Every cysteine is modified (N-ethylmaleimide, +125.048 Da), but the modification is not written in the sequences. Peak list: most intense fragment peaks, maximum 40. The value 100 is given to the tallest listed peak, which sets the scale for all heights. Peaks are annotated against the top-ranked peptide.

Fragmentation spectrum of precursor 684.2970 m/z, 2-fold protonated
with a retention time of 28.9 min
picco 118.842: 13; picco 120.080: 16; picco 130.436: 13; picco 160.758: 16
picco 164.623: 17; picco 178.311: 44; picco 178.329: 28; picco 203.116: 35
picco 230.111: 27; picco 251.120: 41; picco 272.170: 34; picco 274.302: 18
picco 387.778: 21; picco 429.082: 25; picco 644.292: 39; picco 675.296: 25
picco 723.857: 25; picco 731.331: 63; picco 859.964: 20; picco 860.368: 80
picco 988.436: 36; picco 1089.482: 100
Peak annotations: y2 272.170; y6 644.292; y7 731.331; y8 860.368; y9 988.436; y10 1089.482; a2 251.120; precursor-H2O(2+) 675.296; int TQ 230.111; imm(F) 120.080
ID: FMTQESGADEPR - 99%
Monoisotopic mass: 1366.5823 Da; Precursor error: -2.1 ppm; Intensity explained: 63%; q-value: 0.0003; Measured neutral mass: 1366.579 Da; Order not fixed by the main ion series: F1-M2, G7-E10, P11-R12

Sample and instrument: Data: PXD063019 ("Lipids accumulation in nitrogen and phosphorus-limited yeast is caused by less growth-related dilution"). The study covers Yarrowia lipolytica and Rhodotorula toruloides. Sample details: strain: IFO0880; material: cells; method: label-free data-dependent acquisition, Orbitrap Fusion Lumos. enzyme=trypsin. Fragmentation | HCD.